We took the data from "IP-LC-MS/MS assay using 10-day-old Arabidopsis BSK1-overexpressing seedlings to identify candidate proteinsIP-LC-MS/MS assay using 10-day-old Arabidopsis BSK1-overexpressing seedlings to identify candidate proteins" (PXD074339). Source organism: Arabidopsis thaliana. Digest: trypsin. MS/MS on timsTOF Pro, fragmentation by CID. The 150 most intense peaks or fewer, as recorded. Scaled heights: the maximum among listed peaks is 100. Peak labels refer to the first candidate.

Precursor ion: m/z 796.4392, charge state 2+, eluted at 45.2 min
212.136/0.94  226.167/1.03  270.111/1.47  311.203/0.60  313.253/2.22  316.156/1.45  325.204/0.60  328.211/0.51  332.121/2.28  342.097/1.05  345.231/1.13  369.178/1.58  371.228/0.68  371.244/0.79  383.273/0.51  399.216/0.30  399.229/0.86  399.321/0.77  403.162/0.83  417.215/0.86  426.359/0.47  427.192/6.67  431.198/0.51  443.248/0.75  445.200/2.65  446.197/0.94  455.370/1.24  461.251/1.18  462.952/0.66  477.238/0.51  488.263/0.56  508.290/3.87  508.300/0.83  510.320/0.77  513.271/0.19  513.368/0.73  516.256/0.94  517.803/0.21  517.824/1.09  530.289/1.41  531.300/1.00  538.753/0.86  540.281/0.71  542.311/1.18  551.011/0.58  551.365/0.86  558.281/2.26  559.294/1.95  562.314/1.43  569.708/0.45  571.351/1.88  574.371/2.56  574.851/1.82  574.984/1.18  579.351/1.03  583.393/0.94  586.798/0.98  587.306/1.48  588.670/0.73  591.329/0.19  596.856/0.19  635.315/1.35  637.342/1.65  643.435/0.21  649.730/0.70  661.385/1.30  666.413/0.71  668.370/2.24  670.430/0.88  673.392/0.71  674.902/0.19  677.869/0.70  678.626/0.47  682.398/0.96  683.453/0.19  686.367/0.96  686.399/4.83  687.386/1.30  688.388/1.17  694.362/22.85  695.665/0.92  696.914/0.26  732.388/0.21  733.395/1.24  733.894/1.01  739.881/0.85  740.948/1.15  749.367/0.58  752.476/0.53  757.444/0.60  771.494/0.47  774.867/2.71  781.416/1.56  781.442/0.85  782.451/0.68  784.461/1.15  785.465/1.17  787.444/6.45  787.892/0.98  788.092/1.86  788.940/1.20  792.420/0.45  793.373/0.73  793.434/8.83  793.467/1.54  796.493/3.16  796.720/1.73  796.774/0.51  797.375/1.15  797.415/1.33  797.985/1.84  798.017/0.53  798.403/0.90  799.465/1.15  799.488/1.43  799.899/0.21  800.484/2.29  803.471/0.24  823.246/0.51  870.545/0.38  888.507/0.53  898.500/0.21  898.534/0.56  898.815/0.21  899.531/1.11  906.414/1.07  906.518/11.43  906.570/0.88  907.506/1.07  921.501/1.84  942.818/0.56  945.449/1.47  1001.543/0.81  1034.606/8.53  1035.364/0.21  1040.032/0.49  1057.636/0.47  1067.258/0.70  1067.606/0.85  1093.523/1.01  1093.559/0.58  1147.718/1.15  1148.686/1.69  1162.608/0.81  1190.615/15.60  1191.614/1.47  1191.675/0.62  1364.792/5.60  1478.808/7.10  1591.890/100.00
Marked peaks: b3 316.156 | y3 345.231 | LVGE internal 399.229 | b4-H2O 427.192 | b4 445.200 | y4 508.290 | a5 530.289 | b5-H2O 540.281 | b5 558.281 | y5 637.342 | b6-H2O 668.370 | y12-H2O^2+ 673.392 | y12^2+ 682.398 | y6 694.362 | prec-H2O^2+ 787.444 | y7 793.434 | b7 799.465 | a8 870.545 | y8-H2O 888.507 | b8 898.534 | y8 906.518 | y9 1034.606 | y10 1147.718 | y13 1478.808 | prec 1591.890
Ranking:
1) LDSELKLVGEYGLR, 99%
Modifications: none | Molecular formula: C71H118N18O23 | Mass error: +1.3 ppm | Share of listed intensity explained: 58% | Cleavages seen: 11 of 13 | Measured neutral mass: 1590.864 Da